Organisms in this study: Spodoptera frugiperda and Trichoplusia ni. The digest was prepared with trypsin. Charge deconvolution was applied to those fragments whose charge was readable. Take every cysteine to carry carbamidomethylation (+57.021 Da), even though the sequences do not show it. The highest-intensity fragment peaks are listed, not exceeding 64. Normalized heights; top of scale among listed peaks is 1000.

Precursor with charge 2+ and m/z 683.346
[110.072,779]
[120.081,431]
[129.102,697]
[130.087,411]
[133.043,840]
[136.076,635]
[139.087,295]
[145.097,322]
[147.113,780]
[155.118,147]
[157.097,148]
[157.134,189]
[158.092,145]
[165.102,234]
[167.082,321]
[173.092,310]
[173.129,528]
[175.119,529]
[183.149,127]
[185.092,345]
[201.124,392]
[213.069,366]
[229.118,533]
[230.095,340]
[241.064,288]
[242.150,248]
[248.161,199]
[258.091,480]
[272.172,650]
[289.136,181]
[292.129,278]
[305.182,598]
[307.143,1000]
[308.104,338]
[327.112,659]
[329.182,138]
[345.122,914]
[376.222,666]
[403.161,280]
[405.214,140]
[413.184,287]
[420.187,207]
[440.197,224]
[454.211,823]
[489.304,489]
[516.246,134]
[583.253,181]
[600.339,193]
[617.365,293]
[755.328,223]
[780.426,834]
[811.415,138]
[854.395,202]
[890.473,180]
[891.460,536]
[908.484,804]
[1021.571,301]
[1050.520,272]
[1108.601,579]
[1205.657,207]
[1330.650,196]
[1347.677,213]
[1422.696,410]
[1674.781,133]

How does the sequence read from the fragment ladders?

For the precursor at m/z 683.346 in charge state 2+, the neutral mass is 1364.677 Da.

y series, reading in from the C-terminus, initial value water plus a proton (19.018):
y1 147.113: +128.095 = K
y2 248.161: +101.048 = T
y3 305.182: +57.021 = G
y4 376.222: +71.040 = A
y5 489.304: +113.082 = L/I
y6 617.365: +128.061 = Q
y7 780.426: +163.061 = Y
y8 908.484: +128.058 = Q
y9 1021.571: +113.087 = L/I
y10 1108.601: +87.030 = S
y11 1205.657: +97.056 = P
Remaining mass between the last y ion and MH+: 160.03 = C(+57.02)

In the b series, reading runs from the N-terminus and begins at a proton (1.007):
b2 258.091: +257.084 = tentatively C(+57.02) + P, or E + Q, order unknown
b3 345.122: +87.031 = S

This spectrum was matched to CPSIQYQLAGTK, which has a computed mass of 1364.676 Da. These steps cannot tell L from I.

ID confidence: firm
Peak annotations:
ion	m/z
y1-18	129.102
y1-17	130.087
a1	133.043
immonium Y	136.076
y1	147.113
int. PS-28	157.097
int. PS-18	167.082
int. SI-28	173.129
int. PS	185.092
int. SI	201.124
a2	230.095
int. IQ	242.150
y2	248.161
b2	258.091
int. QY	292.129
y3	305.182
b3-18	327.112
int. SIQ	329.182
b3	345.122
y4	376.222
int. IQY	405.214
int. QYQ	420.187
b4-18	440.197
y5	489.304
y6-17	600.339
y6	617.365
y7	780.426
y8-18	890.473
y8-17	891.460
y8	908.484
y9	1021.571
y10	1108.601
y11	1205.657